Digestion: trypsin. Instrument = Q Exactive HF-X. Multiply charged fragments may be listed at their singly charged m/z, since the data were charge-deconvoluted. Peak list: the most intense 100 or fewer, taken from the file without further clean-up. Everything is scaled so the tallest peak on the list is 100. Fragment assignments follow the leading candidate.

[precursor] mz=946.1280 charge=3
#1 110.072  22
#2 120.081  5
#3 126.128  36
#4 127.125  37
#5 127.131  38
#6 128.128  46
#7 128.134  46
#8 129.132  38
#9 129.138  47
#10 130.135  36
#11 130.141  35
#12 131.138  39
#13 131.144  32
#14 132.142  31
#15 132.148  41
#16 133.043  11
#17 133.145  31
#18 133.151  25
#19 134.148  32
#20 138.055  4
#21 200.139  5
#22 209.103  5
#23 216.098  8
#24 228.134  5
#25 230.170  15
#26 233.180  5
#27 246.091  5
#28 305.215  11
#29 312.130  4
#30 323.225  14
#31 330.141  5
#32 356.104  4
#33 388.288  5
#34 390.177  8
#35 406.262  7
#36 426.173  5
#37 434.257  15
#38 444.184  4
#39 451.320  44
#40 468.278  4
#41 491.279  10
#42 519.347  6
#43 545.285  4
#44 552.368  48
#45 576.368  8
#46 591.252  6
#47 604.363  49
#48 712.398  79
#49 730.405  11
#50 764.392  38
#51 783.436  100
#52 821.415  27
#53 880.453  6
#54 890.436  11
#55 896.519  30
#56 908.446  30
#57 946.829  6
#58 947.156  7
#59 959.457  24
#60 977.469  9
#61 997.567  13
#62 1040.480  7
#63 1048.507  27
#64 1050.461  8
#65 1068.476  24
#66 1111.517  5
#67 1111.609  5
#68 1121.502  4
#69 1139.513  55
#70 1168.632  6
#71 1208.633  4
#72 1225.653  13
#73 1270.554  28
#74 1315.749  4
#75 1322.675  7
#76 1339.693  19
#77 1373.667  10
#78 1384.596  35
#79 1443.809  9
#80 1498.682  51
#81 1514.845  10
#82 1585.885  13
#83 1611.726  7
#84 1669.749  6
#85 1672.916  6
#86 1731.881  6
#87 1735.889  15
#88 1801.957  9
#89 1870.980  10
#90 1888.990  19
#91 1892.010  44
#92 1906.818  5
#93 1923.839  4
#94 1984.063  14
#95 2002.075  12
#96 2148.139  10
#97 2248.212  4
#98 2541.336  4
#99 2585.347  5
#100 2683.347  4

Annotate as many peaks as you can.
y1: 451.320
y2: 552.368
y3: 712.398
y4: 783.436
y5: 896.519
y6: 997.567
y7: 1111.609
y8: 1168.632
y9: 1225.653
y10: 1339.693
b1: 434.257
b2: 491.279
b3: 604.363
b4: 764.392
b5: 821.415
b6: 908.446
b7: 1068.476
b8: 1139.513
b9: 1270.554
b10: 1384.596
b12: 1611.726
y9-17: 1208.633
y10-17: 1322.675
b6-18: 890.436
b7-18: 1050.461
b8-18: 1121.502
b16-17: 1923.839
a1: 406.262
a3: 576.368
a6: 880.453
a7: 1040.480
a8: 1111.517
int. NI-28: 200.139
int. NT: 216.098
int. NI: 228.134
int. MN: 246.091
int. GGNT: 330.141
C(cam) immonium: 133.043
intact tag: 305.215
reporter: 126.128
reporter: 127.125
reporter: 127.131
reporter: 128.128
reporter: 128.134
reporter: 129.132
reporter: 129.138
reporter: 130.135
reporter: 130.141
reporter: 131.138
reporter: 131.144
reporter: 132.142
reporter: 132.148
reporter: 133.145
reporter: 133.151
reporter: 134.148

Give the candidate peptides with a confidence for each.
{"(tmtpro)-EGIC(cam)GSC(cam)AMNINGGNTLAC(cam)TK(tmtpro)": "99%"}

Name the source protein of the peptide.
Succinate dehydrogenase [ubiquinone] iron-sulfur subunit, mitochondrial (SDHB, A0A9F2R9W7), residues 25 to 45.

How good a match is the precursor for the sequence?
Calculated m/z: 946.1284; error: -0.4 ppm.